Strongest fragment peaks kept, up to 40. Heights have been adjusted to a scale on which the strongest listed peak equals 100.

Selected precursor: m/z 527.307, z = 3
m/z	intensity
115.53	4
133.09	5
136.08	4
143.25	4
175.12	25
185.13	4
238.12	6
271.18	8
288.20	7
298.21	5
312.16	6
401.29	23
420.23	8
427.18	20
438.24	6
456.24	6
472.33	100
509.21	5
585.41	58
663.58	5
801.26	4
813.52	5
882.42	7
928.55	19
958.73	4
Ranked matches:
#1 VGPTTPVDDLLALLR [secure, 99%]
Formula: C71H122N18O22 | Monoisotopic mass: 1578.8981 Da | Matched intensity: 86% | Bond coverage: 9 of 14 | Precursor neutral mass: 1578.899 Da | Order not shown by the fragments: V1-T5, P6-V7
Assigned peaks:
175.12  y1
185.13  int. LA
271.18  y2-NH3
288.20  y2
298.21  int. LLA
312.16  int. PVD
401.29  y3
427.18  int. PVDD
438.24  b5-H2O
456.24  b5
472.33  y4
585.41  y5
813.52  y7
882.42  b9
928.55  y8

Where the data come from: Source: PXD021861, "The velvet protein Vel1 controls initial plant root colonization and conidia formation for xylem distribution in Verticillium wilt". Sample: Verticillium dahliae JR2. Sample details: strain: JR2; material: mycelium; medium: potato dextrose medium; time: 72 h growth; extract: GFP-Trap affinity pull-down. The proteins had been digested by trypsin. Measurements were performed with Q Exactive HF as the instrument. Note that fragments of known charge are reported as if singly charged.